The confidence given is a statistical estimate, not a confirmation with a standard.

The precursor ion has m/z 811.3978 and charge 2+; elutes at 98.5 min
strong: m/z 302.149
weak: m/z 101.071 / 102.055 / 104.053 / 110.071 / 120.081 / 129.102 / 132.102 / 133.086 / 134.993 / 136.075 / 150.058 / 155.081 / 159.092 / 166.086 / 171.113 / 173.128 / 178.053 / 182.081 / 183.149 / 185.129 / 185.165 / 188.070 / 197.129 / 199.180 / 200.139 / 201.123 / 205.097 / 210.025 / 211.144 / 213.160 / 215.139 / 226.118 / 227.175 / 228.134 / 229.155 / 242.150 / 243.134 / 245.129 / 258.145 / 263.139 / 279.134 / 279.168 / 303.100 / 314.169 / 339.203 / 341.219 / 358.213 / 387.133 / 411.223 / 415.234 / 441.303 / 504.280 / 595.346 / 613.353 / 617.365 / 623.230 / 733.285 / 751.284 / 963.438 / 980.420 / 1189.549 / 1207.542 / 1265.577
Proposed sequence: IVQFGSTDDPFLPW
Certainty: 0.90
Modifications: none; Molecular formula: C78H108N16O22; Monoisotopic mass: 1620.7824 Da; Error: -0.8 ppm; Matched intensity: 51%; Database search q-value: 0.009; Organism: Homo sapiens
Peak annotations: 101.071 is imm Q, 120.081 is imm F, 159.092 is imm W, 183.149 is LP-CO internal, 185.165 is a2, 200.139 is VQ-CO internal, 205.097 is y1, 211.144 is LP internal, 213.160 is b2, 228.134 is VQ internal, 245.129 is PF internal, 302.149 is y2, 341.219 is b3, 358.213 is PFL internal, 415.234 is y3, 963.438 is b9, 1189.549 is b11-H2O

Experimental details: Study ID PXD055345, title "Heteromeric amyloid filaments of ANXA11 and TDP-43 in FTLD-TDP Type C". The sample was obtained from Homo sapiens. The sample: material: prefrontal cortex, sarkosyl-insoluble filament extract; clinical group: FTLD-TDP type C; extract: sarkosyl-insoluble, chymotrypsin digest; fraction: 2. Protease used: chymotrypsin. Peptides were fragmented with HCD and the spectra were recorded on Q Exactive Plus.